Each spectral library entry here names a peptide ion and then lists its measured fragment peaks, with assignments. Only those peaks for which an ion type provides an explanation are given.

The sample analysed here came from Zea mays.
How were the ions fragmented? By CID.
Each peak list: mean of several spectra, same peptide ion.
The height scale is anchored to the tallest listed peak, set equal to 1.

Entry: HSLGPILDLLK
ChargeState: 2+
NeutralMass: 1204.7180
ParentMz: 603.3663
mz: [201.12,225.10,303.17,359.71,373.28,439.24,552.34,594.35,601.39,605.33,718.42,811.52,833.43,834.45,868.54,928.53,946.52,981.63,1059.59,1060.58,1060.61,1068.65]
y: [0.10,0.12,0.09,0.10,0.13,0.14,0.12,0.96,0.28,0.40,0.15,0.43,1.00,0.32,0.85,0.18,0.59,0.47,0.27,0.12,0.17,0.56]
annotation: ["internal-SL","b2","b6++","b7++","y3","internal-PILD","internal-PILDL","parent-H2O++","y5","b6","b7","y7","b8","b8 iso1","y8","b9-H2O","b9","y9","b10","b10 iso1","b10 iso1","y10"]
Confidence: 0.99

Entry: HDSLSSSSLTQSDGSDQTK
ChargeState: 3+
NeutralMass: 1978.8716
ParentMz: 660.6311
mz: [392.16,448.70,453.20,483.20,491.24,499.22,508.23,524.72,533.73,540.23,563.25,578.27,609.26,615.77,627.26,635.29,654.62,696.28,714.29,750.32,783.31,801.32,837.35,886.42,896.40,914.41,947.39,948.38,965.40,1015.46,1066.45]
y: [0.10,0.16,0.09,0.14,0.08,0.18,0.29,0.09,0.16,0.08,0.10,0.07,0.07,0.13,0.10,0.28,0.31,0.13,0.16,0.44,0.46,0.46,1.00,0.07,0.14,0.43,0.08,0.16,0.52,0.17,0.28]
annotation: ["b8-H2O++","b9-H2O++","b4","y9++","y4","b10-H2O++","b10++","y10-H2O++","y10++","b5","b11-H2O++","y5","b6-H2O","b12++","b6","y6","parent-H2O+++","b7-H2O","b7","y7","b8-H2O","b8","y8","a9","b9-H2O","b9","y9-H2O","y9-NH3","y9","b10","y10"]
Confidence: 0.99

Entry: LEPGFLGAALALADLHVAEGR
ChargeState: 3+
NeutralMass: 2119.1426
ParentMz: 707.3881
mz: [432.21,531.28,543.28,626.67,668.36,714.38,732.39,781.42,788.93,862.48,896.46,939.51,940.00,967.50,969.50,1080.57,1463.78]
y: [0.04,0.10,0.04,1.00,0.12,0.04,0.27,0.08,0.11,0.07,0.07,0.16,0.15,0.12,0.08,0.05,0.03]
annotation: ["y4","y5","internal-PGFLGA","y19+++","y6","b7","y15++","y7","y16++","y17++","y8","y19++","y19++ iso1","y9","b10","y10","y15"]
Confidence: 0.99